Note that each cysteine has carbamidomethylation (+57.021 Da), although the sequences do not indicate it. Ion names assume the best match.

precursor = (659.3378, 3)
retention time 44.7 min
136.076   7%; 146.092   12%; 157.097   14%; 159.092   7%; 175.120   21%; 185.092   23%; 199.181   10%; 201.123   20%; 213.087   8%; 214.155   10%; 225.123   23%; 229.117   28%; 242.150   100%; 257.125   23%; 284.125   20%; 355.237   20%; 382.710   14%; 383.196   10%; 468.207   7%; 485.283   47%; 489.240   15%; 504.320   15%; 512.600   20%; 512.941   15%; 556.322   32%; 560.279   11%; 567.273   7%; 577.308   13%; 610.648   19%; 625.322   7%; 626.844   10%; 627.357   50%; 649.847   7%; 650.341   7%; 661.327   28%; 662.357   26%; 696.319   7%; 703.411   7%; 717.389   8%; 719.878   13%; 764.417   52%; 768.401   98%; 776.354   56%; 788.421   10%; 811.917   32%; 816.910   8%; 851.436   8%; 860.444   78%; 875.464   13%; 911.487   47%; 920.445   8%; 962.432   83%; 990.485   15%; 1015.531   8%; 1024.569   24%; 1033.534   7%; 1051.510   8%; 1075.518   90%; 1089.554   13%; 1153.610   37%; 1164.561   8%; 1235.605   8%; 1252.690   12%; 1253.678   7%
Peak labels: 175.120 (y1) | 485.283 (y5) | 556.322 (y6) | 627.357 (y7) | 764.417 (y8) | 382.710 (y8++) | 911.487 (y9) | 1024.569 (y10) | 1153.610 (y11) | 577.308 (y11++) | 1252.690 (y12) | 626.844 (y12++) | 662.357 (y13++) | 719.878 (y14++) | 768.401 (y15++) | 811.917 (y16++) | 860.444 (y17++) | 257.125 (b3) | 851.436 (y17-H2O++) | 157.097 (internal GV) | 185.092 (internal PS) | 201.123 (internal VE-CO) | 213.087 (internal PD) | 229.117 (internal VE) | 284.125 (internal PDA) | 468.207 (internal PSPDA) | 625.322 (internal PDAVEL)
Best candidate: GAQPSPDAVELFHAAPGGVR, 0.99
PTMs: none | Calculated monoisotopic mass: 1974.9912 Da | Matched intensity: 52% | Cleavages seen: 14 of 19 | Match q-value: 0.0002 | Source protein: Dihydroxy-acid dehydratase (ilvD, Q0RAS3) | Protein positions: 356-375 | Organism: Frankia alni | Precursor neutral mass: 1974.992 Da | Stretches of unproven order: G1-Q3, P16-V19
Another precursor seems to contribute: LQIWDTAGQER, 2+, precursor 658.83. Ions: 242.150 (b2) | 489.240 (y4) | 560.279 (y5) | 661.327 (y6) | 776.354 (y7) | 962.432 (y8) | 1075.518 (y9)

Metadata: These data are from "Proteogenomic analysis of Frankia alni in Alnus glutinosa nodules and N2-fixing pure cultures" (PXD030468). Species sampled: Frankia alni. Experimental condition: strain: ACN14a. Peptides were generated by digestion with trypsin. The instrument was Q Exactive HF.